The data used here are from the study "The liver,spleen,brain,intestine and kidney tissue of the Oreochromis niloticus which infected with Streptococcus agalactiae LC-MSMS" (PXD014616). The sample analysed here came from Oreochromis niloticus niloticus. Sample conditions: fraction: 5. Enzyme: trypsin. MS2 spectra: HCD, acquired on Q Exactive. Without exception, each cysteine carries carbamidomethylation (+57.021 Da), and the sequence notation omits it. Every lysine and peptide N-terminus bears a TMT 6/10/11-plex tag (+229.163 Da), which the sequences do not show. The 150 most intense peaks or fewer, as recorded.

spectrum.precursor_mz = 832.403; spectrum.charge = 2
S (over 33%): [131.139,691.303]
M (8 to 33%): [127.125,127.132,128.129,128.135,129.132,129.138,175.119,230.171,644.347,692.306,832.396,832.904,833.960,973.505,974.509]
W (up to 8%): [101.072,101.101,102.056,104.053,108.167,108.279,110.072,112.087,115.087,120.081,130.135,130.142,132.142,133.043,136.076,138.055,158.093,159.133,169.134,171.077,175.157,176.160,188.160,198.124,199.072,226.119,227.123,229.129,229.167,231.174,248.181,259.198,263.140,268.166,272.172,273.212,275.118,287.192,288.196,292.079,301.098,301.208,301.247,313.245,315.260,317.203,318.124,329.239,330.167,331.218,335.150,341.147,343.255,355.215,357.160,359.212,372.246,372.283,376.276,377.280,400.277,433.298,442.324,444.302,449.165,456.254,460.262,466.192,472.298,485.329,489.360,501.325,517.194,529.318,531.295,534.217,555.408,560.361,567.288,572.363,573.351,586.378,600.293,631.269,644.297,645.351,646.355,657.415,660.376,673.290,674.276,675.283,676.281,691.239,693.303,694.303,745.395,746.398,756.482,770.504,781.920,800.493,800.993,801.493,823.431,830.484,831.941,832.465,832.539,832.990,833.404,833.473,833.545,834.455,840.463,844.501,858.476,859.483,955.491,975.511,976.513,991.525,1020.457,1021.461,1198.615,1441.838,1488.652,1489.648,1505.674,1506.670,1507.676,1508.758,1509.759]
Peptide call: GLEDTLDPQMCR, probability 99%
Mods: only the fixed ones | Matched intensity: 74% | Backbone bonds with an ion: 10 of 11 | Observed mass: 1662.791 Da | Order not shown by the fragments: P8-Q9
Interpreted peaks:
- 101.07: imm. Q
- 102.06: imm. E
- 104.05: imm. M
- 112.09: imm. R-NH3
- 127.13: reporter
- 127.13: reporter
- 128.13: reporter
- 128.14: reporter
- 129.13: reporter
- 129.14: reporter
- 130.14: reporter
- 130.14: reporter
- 131.14: reporter
- 132.14: reporter M+1
- 133.04: imm. C(cam)
- 158.09: y1-NH3+
- 175.12: y1+
- 198.12: internal PQ-CO
- 226.12: internal PQ
- 227.12: internal PQ M+1
- 230.17: tag ion
- 231.17: tag ion M+1
- 259.20: a1+
- 287.19: b1+
- 288.20: b1+ M+1
- 292.08: internal MC
- 318.12: y2-NH3+
- 330.17: internal DTL
- 335.15: y2+
- 341.15: internal DPQ
- 357.16: internal PQM
- 372.28: a2+
- 400.28: b2+
- 449.17: y3-NH3+
- 466.19: y3+
- 501.33: a3+
- 517.19: internal PQMC
- 529.32: b3+
- 644.35: b4+
- 645.35: b4+ M+1
- 646.36: b4+ M+2
- 674.28: y5-NH3+
- 675.28: y5-NH3+ M+1
- 676.28: y5-NH3+ M+2
- 691.30: y5+
- 692.31: y5+ M+1
- 745.40: b5+
- 746.40: b5+ M+1
- 830.48: a6+
- 840.46: b6-H2O+
- 858.48: b6+
- 859.48: b6+ M+1
- 955.49: b7-H2O+
- 973.51: b7+
- 974.51: b7+ M+1
- 975.51: b7+ M+2
- 976.51: b7+ M+3
- 1020.46: y8+
- 1021.46: y8+ M+1
- 1198.62: b9+